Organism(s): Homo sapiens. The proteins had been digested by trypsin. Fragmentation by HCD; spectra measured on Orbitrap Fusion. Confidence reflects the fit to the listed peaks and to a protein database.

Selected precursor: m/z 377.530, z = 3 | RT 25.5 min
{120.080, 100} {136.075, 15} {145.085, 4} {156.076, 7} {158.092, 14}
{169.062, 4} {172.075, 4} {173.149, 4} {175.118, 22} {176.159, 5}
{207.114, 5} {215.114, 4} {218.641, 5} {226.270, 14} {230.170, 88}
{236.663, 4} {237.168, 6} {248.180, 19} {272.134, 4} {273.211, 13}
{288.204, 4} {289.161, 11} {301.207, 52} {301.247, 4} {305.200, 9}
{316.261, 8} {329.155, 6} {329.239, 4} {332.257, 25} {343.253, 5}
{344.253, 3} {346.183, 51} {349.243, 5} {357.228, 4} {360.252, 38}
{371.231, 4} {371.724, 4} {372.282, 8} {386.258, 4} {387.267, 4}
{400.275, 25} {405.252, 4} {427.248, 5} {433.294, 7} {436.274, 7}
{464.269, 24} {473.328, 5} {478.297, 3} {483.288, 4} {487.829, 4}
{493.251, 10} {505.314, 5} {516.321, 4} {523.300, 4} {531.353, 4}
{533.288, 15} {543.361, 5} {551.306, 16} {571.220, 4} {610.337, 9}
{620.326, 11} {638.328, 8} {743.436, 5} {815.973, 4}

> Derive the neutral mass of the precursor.
By the relation M = (m/z − 1.00728) × 3, M is 1129.568 Da.

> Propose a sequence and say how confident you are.
[TMT6plex]-AYSSFGGGR
Posterior probability: 99%

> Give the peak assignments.
y1 (175.118); y3 (289.161); y3^2 (145.085); y4 (346.183); y5 (493.251); b1 (301.207); b2 (464.269); b3 (551.306); b4 (638.328); y1-NH3 (158.092); y2-NH3 (215.114); y3-NH3 (272.134); y4-NH3 (329.155); b3-H2O (533.288); b4-H2O (620.326); a1 (273.211); a2 (436.274); a4 (610.337); imm(F) (120.080); imm(Y) (136.075); intact tag (230.170)

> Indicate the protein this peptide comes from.
Eukaryotic translation initiation factor 4H (EIF4H, Q15056), residues 11 to 19.